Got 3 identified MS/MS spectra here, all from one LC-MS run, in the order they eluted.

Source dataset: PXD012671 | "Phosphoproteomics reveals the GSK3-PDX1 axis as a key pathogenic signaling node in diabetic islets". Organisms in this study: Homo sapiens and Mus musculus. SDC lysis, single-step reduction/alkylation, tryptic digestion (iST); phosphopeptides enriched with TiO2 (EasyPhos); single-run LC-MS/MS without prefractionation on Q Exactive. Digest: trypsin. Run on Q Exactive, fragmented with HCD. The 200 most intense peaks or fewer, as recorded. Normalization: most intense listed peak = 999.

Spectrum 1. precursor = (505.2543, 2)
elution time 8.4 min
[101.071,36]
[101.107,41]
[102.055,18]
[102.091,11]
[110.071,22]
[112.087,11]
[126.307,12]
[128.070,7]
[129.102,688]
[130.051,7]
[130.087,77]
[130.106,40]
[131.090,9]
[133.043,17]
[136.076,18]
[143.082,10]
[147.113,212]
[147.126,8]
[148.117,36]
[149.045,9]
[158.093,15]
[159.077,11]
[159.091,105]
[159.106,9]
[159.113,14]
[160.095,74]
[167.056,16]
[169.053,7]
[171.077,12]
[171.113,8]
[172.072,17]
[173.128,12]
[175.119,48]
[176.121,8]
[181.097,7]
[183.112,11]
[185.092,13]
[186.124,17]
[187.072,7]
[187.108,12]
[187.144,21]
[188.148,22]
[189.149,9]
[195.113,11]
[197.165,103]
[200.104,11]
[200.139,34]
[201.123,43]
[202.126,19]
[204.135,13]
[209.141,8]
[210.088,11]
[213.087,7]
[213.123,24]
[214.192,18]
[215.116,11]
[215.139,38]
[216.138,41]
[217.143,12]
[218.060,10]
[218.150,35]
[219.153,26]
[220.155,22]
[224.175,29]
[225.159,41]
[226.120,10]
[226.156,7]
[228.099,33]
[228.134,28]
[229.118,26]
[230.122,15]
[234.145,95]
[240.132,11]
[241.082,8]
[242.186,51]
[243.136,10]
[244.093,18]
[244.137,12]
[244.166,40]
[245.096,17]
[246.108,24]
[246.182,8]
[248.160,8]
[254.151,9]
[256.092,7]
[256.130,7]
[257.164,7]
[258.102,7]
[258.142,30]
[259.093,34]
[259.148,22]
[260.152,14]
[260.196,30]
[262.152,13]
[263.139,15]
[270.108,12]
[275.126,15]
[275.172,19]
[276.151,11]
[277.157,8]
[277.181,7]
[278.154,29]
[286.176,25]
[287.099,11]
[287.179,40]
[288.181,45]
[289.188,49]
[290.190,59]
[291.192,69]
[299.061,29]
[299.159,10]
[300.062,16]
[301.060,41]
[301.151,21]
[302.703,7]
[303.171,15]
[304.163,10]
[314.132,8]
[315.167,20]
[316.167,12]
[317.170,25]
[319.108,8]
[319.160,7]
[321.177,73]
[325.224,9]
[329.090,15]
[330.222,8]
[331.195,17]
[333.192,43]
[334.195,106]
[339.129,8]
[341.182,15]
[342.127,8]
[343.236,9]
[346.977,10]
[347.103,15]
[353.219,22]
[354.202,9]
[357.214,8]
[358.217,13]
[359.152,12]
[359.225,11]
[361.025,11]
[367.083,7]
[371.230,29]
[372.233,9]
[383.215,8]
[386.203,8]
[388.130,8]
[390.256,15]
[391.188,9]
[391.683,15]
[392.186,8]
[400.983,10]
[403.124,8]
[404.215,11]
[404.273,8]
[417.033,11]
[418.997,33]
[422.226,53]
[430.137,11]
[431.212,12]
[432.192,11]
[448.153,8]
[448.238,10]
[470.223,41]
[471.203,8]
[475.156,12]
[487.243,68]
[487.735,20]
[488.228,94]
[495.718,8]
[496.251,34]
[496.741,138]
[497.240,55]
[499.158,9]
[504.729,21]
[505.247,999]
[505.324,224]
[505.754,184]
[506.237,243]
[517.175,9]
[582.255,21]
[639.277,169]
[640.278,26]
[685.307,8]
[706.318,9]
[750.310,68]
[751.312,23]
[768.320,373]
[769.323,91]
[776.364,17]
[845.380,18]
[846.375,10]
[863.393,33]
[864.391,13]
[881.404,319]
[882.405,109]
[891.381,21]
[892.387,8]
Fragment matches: y1+ at 147.113, y2+ at 234.145, y3+ at 321.177, y4+ at 422.226, y5+ at 582.255, y6+ at 639.277, y7+ at 768.320, y8+ at 881.404, b2+ at 242.186, b3+ at 371.230, b7+ at 776.364, b8+ at 863.393, y1-H2O+ at 129.102, y1-NH3+ at 130.087, y4-H2O+ at 404.215, y7-H2O+ at 750.310, b2-H2O+ at 224.175, b2-NH3+ at 225.159, b3-H2O+ at 353.219, b3-NH3+ at 354.202, b8-H2O+ at 845.380, a1+ at 101.107, a2+ at 214.192, a3+ at 343.236, prec-H2O++ at 496.251, prec-NH3++ at 496.741, internal EG-CO at 159.077, internal EG at 187.072, internal LE-CO at 215.139, internal GC(cam) at 218.060, internal LE at 243.136, internal GC(cam)T at 319.108, internal EGC(cam)-H2O at 329.090, internal EGC(cam) at 347.103, internal EGC(cam)T at 448.153, E immonium at 102.055, C(cam) immonium at 133.043, y1-H2O+ 13C at 130.106, y1-NH3+ 13C at 131.090, y1+ 13C at 148.117, b3+ 13C at 372.233, prec-NH3++ 13C at 497.240, y6+ 13C at 640.278, y7-H2O+ 13C at 751.312, y7+ 13C at 769.323, b8+ 13C at 864.391, y8+ 13C at 882.405
Interpretation: KLEGC(cam)TSSK
Match confidence: 0.99
Explained intensity: 41%; Protein: Shootin-1 (SHTN1, A0MZ66); Protein's organism: Homo sapiens; Neutral mass: 1008.494 Da

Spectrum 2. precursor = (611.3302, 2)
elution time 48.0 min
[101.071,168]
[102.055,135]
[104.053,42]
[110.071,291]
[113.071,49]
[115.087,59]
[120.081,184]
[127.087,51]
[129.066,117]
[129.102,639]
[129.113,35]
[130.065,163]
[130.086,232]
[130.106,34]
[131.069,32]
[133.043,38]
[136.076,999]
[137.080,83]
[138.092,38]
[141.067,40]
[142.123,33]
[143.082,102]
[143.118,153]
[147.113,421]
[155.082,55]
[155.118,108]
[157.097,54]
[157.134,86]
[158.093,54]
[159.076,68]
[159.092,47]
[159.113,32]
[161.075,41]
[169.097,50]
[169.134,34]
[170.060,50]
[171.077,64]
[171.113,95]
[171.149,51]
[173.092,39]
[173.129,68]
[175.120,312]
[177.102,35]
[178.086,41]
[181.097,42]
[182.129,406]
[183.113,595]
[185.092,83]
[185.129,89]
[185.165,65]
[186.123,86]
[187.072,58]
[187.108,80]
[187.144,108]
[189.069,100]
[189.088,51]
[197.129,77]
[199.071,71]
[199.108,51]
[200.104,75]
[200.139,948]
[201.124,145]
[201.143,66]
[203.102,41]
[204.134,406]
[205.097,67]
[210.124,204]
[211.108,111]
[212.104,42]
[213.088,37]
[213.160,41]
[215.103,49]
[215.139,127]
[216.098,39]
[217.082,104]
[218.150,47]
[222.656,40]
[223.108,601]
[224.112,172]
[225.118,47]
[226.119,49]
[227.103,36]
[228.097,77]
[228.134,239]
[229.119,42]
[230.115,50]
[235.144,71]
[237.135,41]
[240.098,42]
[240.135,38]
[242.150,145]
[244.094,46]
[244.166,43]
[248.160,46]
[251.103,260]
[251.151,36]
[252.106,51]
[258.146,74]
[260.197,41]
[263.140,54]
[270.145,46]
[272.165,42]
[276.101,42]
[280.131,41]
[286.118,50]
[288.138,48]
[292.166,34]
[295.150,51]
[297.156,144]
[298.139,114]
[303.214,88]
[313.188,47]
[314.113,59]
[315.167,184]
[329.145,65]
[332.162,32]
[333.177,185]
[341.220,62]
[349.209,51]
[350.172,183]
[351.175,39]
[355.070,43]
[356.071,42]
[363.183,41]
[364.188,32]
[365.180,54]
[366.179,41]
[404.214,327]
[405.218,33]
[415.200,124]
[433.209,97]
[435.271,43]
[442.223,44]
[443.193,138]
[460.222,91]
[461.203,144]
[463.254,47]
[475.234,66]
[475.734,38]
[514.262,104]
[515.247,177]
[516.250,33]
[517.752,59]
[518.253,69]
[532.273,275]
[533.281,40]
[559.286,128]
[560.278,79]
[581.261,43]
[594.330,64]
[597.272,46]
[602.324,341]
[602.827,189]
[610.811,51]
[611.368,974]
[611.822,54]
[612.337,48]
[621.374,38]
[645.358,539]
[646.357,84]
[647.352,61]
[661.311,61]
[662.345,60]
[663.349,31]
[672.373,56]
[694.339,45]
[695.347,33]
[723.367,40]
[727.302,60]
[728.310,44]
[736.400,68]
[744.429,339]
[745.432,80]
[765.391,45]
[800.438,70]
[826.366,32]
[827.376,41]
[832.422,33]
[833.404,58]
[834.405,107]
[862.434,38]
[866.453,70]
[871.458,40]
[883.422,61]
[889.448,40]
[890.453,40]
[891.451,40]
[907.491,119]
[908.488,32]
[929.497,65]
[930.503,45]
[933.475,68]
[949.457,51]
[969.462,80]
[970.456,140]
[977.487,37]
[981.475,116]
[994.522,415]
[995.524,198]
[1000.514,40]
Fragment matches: y1+ at 147.113, y2+ at 204.134, y3+ at 333.177, y4+ at 404.214, y5+ at 532.273, y6+ at 645.358, y7+ at 744.429, y8+ at 907.491, y9+ at 994.522, b2+ at 228.134, b3+ at 315.167, y1-H2O+ at 129.102, y1-NH3+ at 130.086, y2-H2O+ at 186.123, y2-NH3+ at 187.108, y5-H2O+ at 514.262, y5-NH3+ at 515.247, y9-NH3+ at 977.487, b2-H2O+ at 210.124, b2-NH3+ at 211.108, b3-H2O+ at 297.156, b3-NH3+ at 298.139, b4-H2O+ at 460.222, b4-NH3+ at 461.203, b5-H2O+ at 559.286, b5-NH3+ at 560.278, b6-H2O+ at 672.373, b7-H2O+ at 800.438, b9-H2O+ at 1000.514, a1+ at 101.071, a2+ at 200.139, prec-H2O++ at 602.324, internal EG-CO at 159.076, internal VI-CO at 185.165, internal EG at 187.072, internal QA at 200.104, internal VI at 213.160, internal SY-CO at 223.108, internal YV-CO at 235.144, internal IQ at 242.150, internal SY at 251.103, internal YV at 263.140, internal IQA at 313.188, internal QAE at 329.145, internal VSY-H2O at 332.162, internal VIQ at 341.220, internal VSY at 350.172, internal SYVI at 463.254, E immonium at 102.055, Y immonium at 136.076, Y immonium 13C at 137.080, a2+ 13C at 201.143, internal SY-CO 13C at 224.112, internal SY 13C at 252.106, internal VSY 13C at 351.175, y4+ 13C at 405.218, y5-NH3+ 13C at 516.250, y5+ 13C at 533.281, prec-H2O++ 13C at 602.827, y6+ 13C at 646.357, y7+ 13C at 745.432, y8+ 13C at 908.488, y9+ 13C at 995.524
Interpretation: QVSYVIQAEGK
Match confidence: 0.99
Explained intensity: 53%; Protein: Disintegrin and metalloproteinase domain-containing protein 9 (ADAM9, Q13443); Protein's organism: Homo sapiens; Neutral mass: 1220.646 Da

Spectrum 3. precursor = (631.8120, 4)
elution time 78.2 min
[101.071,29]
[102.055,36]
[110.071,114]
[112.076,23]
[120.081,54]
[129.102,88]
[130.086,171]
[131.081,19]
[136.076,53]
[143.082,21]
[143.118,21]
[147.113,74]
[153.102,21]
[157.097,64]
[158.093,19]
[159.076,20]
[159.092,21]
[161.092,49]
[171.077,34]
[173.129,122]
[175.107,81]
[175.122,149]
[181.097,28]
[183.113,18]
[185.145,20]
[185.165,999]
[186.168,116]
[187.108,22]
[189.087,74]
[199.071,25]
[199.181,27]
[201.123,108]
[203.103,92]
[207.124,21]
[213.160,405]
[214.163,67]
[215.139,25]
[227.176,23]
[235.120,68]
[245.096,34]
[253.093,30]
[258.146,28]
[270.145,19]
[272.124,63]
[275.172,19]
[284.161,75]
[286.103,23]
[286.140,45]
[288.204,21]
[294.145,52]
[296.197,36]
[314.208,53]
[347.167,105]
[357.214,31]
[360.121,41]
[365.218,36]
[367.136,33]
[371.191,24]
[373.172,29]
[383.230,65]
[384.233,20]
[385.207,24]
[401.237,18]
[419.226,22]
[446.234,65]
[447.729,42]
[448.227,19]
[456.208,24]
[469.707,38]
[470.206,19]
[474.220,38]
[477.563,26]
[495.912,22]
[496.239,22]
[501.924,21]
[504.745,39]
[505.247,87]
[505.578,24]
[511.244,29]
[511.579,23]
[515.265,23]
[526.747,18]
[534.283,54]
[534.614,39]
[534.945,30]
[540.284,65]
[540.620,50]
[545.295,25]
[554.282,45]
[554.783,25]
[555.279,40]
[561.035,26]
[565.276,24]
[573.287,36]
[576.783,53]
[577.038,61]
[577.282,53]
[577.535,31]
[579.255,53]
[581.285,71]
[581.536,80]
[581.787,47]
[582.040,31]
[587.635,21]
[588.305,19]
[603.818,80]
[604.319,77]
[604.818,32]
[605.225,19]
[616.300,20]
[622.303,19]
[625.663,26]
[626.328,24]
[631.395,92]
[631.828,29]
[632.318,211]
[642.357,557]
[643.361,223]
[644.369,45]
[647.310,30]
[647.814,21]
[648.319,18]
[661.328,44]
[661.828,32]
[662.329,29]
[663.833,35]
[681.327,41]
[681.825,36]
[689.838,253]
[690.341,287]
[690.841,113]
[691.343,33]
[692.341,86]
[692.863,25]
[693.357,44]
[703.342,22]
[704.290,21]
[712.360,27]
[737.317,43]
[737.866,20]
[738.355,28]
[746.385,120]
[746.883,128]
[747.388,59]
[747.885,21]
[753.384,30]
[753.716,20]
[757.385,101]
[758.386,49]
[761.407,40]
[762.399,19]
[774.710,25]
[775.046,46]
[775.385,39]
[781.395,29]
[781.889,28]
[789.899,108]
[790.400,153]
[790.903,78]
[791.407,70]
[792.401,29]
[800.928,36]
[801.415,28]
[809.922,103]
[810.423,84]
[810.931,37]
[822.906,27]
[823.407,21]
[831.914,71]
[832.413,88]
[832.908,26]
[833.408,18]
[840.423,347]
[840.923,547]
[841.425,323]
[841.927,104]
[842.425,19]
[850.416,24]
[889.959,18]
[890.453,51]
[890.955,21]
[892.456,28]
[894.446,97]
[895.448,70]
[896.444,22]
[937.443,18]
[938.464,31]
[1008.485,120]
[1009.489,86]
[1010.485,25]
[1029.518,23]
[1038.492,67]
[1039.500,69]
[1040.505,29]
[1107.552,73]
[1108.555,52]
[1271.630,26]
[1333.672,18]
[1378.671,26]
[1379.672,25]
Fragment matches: y1+ at 147.113, y2+ at 275.172, y4+ at 419.226, y5+ at 579.255, y6+ at 692.341, y8+ at 892.456, y9+ at 1029.518, y9++ at 515.265, y11+ at 1271.630, y12++ at 692.863, y14++ at 809.922, y14+++ at 540.284, y19+++ at 693.357, y21+++ at 774.710, y21++++ at 581.285, b2+ at 203.103, y1-H2O+ at 129.102, y1-NH3+ at 130.086, y2-NH3+ at 258.146, y14-NH3++ at 801.415, a2+ at 175.107, Q immonium at 101.071, E immonium at 102.055, H immonium at 110.071, y14+++ 13C at 540.620, y21++++ 13C at 581.536, y21++++ 13C2 at 581.787, y21++++ 13C3 at 582.040, y21+++ 13C at 775.046, y21+++ 13C2 at 775.385, y14++ 13C at 810.423, y14++ 13C2 at 810.931
Interpretation: TTPM(ox)DSTGVPHILEHTVLC(cam)GSQK
Match confidence: 0.90
Explained intensity: 14%; Protein: Presequence protease, mitochondrial (PITRM1, Q5JRX3); Protein's organism: Homo sapiens; Neutral mass: 2523.219 Da
Apparently also in the isolation window: LVTSIGDVVNHDPVVGDR [z=3] - b2+ at 213.160, b3+ at 314.208, y3+ at 347.167, b4+ at 401.237, y4+ at 446.234, y6+ at 642.357, y7+ at 757.385, y8+ at 894.446, y9+ at 1008.485, y10+ at 1107.552, y13+ at 1378.671